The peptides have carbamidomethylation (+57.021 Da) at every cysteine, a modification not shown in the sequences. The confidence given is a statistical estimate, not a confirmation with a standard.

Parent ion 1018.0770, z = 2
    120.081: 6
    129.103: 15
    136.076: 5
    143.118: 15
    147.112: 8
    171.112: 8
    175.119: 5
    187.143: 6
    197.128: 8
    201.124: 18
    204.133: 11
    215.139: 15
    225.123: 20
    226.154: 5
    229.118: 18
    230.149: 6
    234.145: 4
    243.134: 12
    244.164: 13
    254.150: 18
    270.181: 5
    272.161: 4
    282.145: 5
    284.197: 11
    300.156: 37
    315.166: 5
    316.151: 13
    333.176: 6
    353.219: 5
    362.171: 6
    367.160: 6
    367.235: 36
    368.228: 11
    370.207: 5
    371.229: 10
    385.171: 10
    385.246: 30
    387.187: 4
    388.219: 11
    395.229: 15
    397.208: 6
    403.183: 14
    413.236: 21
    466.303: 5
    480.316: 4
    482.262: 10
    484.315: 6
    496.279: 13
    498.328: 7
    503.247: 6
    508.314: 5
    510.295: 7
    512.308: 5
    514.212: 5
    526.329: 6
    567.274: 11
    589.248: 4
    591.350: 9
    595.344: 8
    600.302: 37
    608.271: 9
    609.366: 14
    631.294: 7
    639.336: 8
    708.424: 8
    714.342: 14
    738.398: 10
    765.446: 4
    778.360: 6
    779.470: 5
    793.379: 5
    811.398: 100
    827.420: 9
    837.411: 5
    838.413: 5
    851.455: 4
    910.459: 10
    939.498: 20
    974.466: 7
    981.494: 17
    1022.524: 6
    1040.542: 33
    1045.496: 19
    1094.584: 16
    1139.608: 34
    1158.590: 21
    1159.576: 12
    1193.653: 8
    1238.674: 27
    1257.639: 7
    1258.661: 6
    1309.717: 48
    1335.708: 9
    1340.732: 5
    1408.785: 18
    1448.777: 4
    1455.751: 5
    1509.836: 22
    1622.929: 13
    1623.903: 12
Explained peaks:
m/z 811.398: y7
m/z 1309.717: y12
m/z 300.156: b3
m/z 1139.608: y10
m/z 1040.542: y9
m/z 385.246: a4
m/z 1238.674: y11
m/z 1509.836: y14
m/z 413.236: b4
m/z 225.123: b2-H2O
m/z 939.498: y8
m/z 201.124: internal TV
m/z 1408.785: y13
m/z 215.139: a2
m/z 395.229: b4-H2O
m/z 143.118: internal LG-CO
m/z 129.103: y1-H2O
m/z 609.366: b6-H2O
m/z 714.342: y6
m/z 316.151: y3-NH3
m/z 1622.929: y15
m/z 243.134: b2
m/z 567.274: y5
m/z 204.133: y2
m/z 284.197: internal LGI
m/z 371.229: internal TVAV
m/z 608.271: internal PFSFE
m/z 171.112: internal LG
m/z 147.112: y1
m/z 708.424: b7-H2O
m/z 498.328: a5
m/z 120.081: imm. F
m/z 230.149: internal TK
m/z 333.176: y3
m/z 526.329: b5
m/z 1022.524: y9-H2O
m/z 793.379: y7-H2O
m/z 508.314: b5-H2O
m/z 282.145: b3-H2O
m/z 315.166: y3-H2O
m/z 779.470: b8-H2O
m/z 226.154: internal KP
m/z 270.181: internal VAV
m/z 272.161: a3
Interpretation: ELGILTVAVVTKPFSFEGK
Match confidence: near certain
Mods: none
Bonds covered: 16 of 18
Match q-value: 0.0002
Source protein: Cell division protein FtsZ (ftsZ, Q9KPH1)
Order not shown by the fragments: E1-L2, S15-F16
Apparently also in the isolation window: SDLSADINEQLIVELYSK (2+), giving y2 234.145, y3 397.208, b4 403.183, y4 510.295, b6 589.248, y5 639.336, y11 1335.708

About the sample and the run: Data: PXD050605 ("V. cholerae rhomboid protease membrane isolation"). Derived from Vibrio cholerae O1 biovar El Tor str. N16961. Sample details: strain: N16961; material: membrane fraction; fraction: gel band 10. The enzyme used for digestion was trypsin. Measured on Orbitrap Fusion Lumos.